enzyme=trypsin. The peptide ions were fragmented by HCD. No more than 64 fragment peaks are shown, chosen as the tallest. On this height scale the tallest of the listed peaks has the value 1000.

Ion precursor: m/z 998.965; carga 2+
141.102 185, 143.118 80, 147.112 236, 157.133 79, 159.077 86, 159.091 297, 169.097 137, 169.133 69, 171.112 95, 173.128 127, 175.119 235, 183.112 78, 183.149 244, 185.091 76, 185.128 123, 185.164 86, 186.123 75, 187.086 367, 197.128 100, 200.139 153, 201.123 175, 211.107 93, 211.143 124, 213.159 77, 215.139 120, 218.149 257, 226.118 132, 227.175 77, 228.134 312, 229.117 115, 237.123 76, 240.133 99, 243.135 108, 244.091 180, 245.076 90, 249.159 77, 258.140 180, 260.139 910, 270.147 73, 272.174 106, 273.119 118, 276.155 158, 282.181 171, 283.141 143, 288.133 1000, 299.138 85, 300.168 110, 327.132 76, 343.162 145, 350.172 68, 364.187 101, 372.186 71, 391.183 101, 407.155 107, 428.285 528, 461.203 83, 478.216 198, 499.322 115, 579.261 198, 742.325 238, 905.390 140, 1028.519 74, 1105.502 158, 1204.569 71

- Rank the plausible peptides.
  * TWVQDYVSLYYTSDEK [99%]

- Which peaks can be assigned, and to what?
  147.112 y1, 159.091 immonium W, 258.140 y2-H2O, 260.139 a2, 276.155 y2, 288.133 b2, 343.162 int. VQD, 350.172 int. YVS, 364.187 int. SLY, 391.183 y3, 407.155 int. QDY, 478.216 y4, 579.261 y5, 742.325 y6, 905.390 y7, 1105.502 y9, 1204.569 y10